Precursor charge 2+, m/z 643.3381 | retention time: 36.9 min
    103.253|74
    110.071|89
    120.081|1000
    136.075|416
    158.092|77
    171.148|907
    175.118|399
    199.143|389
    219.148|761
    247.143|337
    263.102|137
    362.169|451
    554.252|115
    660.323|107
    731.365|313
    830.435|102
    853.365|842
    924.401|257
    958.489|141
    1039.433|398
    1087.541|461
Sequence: VVEGAVADIEQR
Confidence: 0.90
Modifications: none
Formula: C54H92N16O20
Calculated mass: 1284.6674 Da
Precursor error: -4.5 ppm
Share of listed intensity explained: 37%
Bonds covered: 6 of 11
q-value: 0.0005
Measured neutral mass: 1284.662 Da
Order taken from the database: G4-A5, D8-Q11
Peak labels:
    103.253|74 (unknown)
    110.071|89 (unknown)
    120.081|1000 (unknown)
    136.075|416 (unknown)
    158.092|77 (y1-NH3)
    171.148|907 (a2)
    175.118|399 (y1)
    199.143|389 (b2)
    219.148|761 (unknown)
    247.143|337 (unknown)
    263.102|137 (unknown)
    362.169|451 (unknown)
    554.252|115 (unknown)
    660.323|107 (y5)
    731.365|313 (y6)
    830.435|102 (y7)
    853.365|842 (unknown)
    924.401|257 (unknown)
    958.489|141 (y9)
    1039.433|398 (unknown)
    1087.541|461 (y10)
Further peaks fit a co-eluting peptide: VFDAPSDDYTR [z=2] - b2 (247.143); b3 (362.169); y4 (554.252); y7 (853.365); y8 (924.401); y9 (1039.433)

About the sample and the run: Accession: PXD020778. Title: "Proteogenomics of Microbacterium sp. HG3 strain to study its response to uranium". Species of origin: Microbacterium sp. Recorded for this sample: strain: HG3. Proteolysis was carried out with trypsin. For these measurements the instrument was Q Exactive HF.